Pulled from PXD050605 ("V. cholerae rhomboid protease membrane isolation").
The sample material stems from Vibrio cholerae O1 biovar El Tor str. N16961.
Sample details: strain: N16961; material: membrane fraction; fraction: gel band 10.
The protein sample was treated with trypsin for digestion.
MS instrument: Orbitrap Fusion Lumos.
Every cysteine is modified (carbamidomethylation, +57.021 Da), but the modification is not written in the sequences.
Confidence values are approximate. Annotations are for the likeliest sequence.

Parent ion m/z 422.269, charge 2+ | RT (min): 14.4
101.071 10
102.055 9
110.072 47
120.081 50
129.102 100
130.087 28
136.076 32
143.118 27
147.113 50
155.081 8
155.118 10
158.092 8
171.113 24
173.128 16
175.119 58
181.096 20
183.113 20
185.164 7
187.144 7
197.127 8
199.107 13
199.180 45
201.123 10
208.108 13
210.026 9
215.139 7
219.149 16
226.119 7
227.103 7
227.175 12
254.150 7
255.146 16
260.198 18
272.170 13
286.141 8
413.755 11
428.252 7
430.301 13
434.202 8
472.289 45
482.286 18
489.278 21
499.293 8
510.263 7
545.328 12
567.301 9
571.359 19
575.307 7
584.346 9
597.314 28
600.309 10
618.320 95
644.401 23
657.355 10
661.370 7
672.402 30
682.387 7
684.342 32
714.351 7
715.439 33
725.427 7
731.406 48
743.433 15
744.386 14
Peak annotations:
y1 +K: 147.113
y2 +L: 260.198
y4 +GL: 430.301
y5 +D: 545.328
y6 +V: 644.401
y7 +A: 715.439
b6: 584.346
y1-H2O: 129.102
y1-NH3: 130.087
b2-NH3: 183.113
b4-NH3 2+: 199.107
precursor-NH3 2+: 413.755
Ranking:
1) KAVDGLLK, high
Elemental formula: C38H70N10O11; Monoisotopic mass: 842.5226 Da; Share of listed intensity explained: 25%; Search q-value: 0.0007; Precursor neutral mass: 842.523 Da; Residues the ladder does not order: G5-L6